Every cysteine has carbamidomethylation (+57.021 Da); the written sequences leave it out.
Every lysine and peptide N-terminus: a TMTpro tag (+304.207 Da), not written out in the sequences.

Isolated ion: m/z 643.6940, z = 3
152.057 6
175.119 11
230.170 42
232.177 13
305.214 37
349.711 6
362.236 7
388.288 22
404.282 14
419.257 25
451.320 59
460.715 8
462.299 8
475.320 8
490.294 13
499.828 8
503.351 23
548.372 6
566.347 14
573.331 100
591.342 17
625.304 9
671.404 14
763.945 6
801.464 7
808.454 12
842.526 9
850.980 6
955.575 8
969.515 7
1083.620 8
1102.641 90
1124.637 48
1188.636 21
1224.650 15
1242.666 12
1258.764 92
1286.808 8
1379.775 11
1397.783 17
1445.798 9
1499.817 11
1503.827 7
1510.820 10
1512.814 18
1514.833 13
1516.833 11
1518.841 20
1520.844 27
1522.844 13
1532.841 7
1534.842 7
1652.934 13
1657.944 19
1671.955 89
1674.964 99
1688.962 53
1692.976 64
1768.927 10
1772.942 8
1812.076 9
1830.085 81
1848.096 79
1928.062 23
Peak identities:
- 451.320: y1
- 566.347: y2
- 499.828: y3(2+)
- 1258.764: y5
- 1510.820: y7
- 419.257: b1
- 490.294: b2
- 671.404: y6-H3PO4(2+)
- 573.331: b3-H3PO4
- 462.299: a2
- 808.454: int PYKD
- 305.214: cleaved tag
Sequence: NAT(ph)PYKDK, 98%
Molecular formula: C65[13C]21H141N14[15N]6O26P; Calculated monoisotopic mass: 1928.0590 Da; Mass error: +0.6 ppm; Explained intensity: 25%; Cleavages seen: 6 of 7; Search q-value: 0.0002; From protein: Delta(14)-sterol reductase LBR (Lbr, Q3U9G9); Residues: 152-159; Protein's organism: Mus musculus; Observed mass: 1928.060 Da; Stretches of unproven order: P4-Y5

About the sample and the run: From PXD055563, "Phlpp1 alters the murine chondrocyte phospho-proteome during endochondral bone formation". The biological source of the sample is Mus musculus. Digestion of the proteins employed trypsin. MS instrument: Orbitrap Fusion Lumos.